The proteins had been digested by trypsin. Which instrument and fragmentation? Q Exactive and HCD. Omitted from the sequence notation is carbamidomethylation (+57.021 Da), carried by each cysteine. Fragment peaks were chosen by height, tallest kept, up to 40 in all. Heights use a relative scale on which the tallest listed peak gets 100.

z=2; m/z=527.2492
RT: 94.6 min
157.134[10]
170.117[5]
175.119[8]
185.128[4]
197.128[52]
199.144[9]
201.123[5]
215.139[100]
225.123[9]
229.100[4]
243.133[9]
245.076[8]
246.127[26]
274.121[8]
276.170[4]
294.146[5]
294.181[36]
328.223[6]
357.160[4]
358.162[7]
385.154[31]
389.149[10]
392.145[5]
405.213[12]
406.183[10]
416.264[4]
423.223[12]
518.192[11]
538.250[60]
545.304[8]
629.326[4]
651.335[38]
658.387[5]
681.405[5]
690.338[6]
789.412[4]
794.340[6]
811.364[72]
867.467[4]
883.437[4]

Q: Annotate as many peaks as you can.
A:
mz,ion
294.181,y2
423.223,y3
538.250,y4
651.335,y5
811.364,y6
406.183,y6(2+)
243.133,b2
276.170,y2-18
405.213,y3-18
794.340,y6-17
225.123,b2-18
385.154,b3-18
215.139,a2
245.076,internal DE
246.127,internal IC-28
274.121,internal IC
358.162,internal IDE
389.149,internal CID
392.145,internal DEF
518.192,internal CIDE

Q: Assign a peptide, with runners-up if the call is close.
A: EICIDEFK
Certainty: secure

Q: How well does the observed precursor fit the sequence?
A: The calculated m/z equals 527.2497; accordingly, the error equals -0.9 ppm.